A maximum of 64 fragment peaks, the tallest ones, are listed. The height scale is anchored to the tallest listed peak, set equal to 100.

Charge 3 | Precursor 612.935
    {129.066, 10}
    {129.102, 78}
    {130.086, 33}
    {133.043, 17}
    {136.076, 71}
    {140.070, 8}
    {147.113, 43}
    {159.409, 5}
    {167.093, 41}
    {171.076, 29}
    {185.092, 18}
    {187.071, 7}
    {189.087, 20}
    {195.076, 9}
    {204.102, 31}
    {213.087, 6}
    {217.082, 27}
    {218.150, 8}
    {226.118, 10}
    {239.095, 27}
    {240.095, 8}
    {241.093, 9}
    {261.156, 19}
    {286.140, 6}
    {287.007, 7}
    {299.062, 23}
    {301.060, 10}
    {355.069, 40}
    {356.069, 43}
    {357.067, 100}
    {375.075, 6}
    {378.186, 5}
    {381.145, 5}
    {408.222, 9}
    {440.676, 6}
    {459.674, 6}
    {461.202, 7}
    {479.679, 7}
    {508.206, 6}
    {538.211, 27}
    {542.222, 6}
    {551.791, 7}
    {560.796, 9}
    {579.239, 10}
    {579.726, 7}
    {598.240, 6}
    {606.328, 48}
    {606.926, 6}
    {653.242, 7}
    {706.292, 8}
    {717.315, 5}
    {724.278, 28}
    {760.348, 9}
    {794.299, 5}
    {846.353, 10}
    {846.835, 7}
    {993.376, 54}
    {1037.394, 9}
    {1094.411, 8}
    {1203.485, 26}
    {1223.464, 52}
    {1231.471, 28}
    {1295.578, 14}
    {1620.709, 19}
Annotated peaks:
y1 147.113
y2 261.156
y3 408.222
y5 606.328
y10 1295.578
y13 1620.709
b2 217.082
b5 542.222
b7 794.299
b9 1037.394
b10 1231.471
y1-H2O 129.102
y1-NH3 130.086
b12-H2O^2+ 706.292
a2 189.087
a10 1203.485
parent-H2O^3+ 606.926
Peptide matches:
#1 TDTSHHDQDH(cam)PTFNK	tentative
#2 TDTSHH(cam)DQDHPTFNK	speculative
#3 TDTSHHDQD(cam)HPTFNK	speculative

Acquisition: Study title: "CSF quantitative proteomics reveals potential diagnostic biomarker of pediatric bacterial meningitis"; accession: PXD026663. The analysed material came from Homo sapiens. Sample details: material: cerebrospinal fluid. Proteins were subjected to digestion with trypsin. Acquisition instrument: Q Exactive. Peaks come from MaxQuant's processed lists, in which most multiply charged fragments are given as 1+.